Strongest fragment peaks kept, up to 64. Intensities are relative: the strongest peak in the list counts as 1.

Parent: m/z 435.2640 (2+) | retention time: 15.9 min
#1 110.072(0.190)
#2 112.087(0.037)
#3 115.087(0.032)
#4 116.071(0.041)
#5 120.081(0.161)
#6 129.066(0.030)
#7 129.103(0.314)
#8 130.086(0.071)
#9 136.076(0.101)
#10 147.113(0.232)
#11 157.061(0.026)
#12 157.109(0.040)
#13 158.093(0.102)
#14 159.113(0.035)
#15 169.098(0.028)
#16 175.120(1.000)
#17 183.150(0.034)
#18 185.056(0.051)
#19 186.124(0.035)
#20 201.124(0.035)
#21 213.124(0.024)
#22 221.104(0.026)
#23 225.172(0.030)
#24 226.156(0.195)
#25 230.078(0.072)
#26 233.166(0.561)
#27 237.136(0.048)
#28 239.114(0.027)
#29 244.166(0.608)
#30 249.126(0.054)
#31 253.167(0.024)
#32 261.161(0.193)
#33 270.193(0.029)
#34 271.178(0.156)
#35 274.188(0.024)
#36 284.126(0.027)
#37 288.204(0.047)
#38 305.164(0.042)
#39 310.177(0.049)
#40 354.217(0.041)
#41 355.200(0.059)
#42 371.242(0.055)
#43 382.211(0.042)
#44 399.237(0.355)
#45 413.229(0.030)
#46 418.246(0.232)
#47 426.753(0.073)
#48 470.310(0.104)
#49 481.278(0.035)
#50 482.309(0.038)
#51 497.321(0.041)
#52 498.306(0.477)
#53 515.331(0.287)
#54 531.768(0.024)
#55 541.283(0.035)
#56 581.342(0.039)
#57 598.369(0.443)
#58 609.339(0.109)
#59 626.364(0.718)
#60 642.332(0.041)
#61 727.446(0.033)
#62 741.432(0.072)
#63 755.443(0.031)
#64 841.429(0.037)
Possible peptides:
#1 RIEVQPK [99%]
Formula: C38H68N12O11 | Error: +0.5 ppm | Intensity explained: 49% | Protein's organism: Drosophila melanogaster | Measured neutral mass: 868.513 Da
Peak labels:
#1 110.072(0.190) unassigned
#2 112.087(0.037) R-NH3 immonium
#3 115.087(0.032) unassigned
#4 116.071(0.041) unassigned
#5 120.081(0.161) unassigned
#6 129.066(0.030) unassigned
#7 129.103(0.314) y1-H2O
#8 130.086(0.071) y1-NH3
#9 136.076(0.101) unassigned
#10 147.113(0.232) y1
#11 157.061(0.026) unassigned
#12 157.109(0.040) unassigned
#13 158.093(0.102) unassigned
#14 159.113(0.035) unassigned
#15 169.098(0.028) unassigned
#16 175.120(1.000) unassigned
#17 183.150(0.034) unassigned
#18 185.056(0.051) unassigned
#19 186.124(0.035) unassigned
#20 201.124(0.035) unassigned
#21 213.124(0.024) unassigned
#22 221.104(0.026) unassigned
#23 225.172(0.030) unassigned
#24 226.156(0.195) y2-H2O
#25 230.078(0.072) unassigned
#26 233.166(0.561) unassigned
#27 237.136(0.048) unassigned
#28 239.114(0.027) unassigned
#29 244.166(0.608) y2
#30 249.126(0.054) unassigned
#31 253.167(0.024) b2-NH3
#32 261.161(0.193) unassigned
#33 270.193(0.029) b2
#34 271.178(0.156) unassigned
#35 274.188(0.024) unassigned
#36 284.126(0.027) unassigned
#37 288.204(0.047) unassigned
#38 305.164(0.042) unassigned
#39 310.177(0.049) unassigned
#40 354.217(0.041) y3-H2O
#41 355.200(0.059) y3-NH3
#42 371.242(0.055) a3
#43 382.211(0.042) b3-NH3
#44 399.237(0.355) b3
#45 413.229(0.030) unassigned
#46 418.246(0.232) unassigned
#47 426.753(0.073) prec-NH3^2+
#48 470.310(0.104) a4
#49 481.278(0.035) b4-NH3
#50 482.309(0.038) unassigned
#51 497.321(0.041) unassigned
#52 498.306(0.477) b4
#53 515.331(0.287) unassigned
#54 531.768(0.024) unassigned
#55 541.283(0.035) unassigned
#56 581.342(0.039) unassigned
#57 598.369(0.443) a5
#58 609.339(0.109) b5-NH3
#59 626.364(0.718) b5
#60 642.332(0.041) unassigned
#61 727.446(0.033) unassigned
#62 741.432(0.072) unassigned
#63 755.443(0.031) unassigned
#64 841.429(0.037) unassigned

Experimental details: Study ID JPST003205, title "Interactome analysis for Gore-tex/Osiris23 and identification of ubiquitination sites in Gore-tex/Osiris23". Material from Drosophila melanogaster was analysed. Recorded for this sample: strain: Schneider 2 (S2) cells; material: cultured cells; medium: Sf-900II serum-free medium. Digestion of the proteins employed trypsin.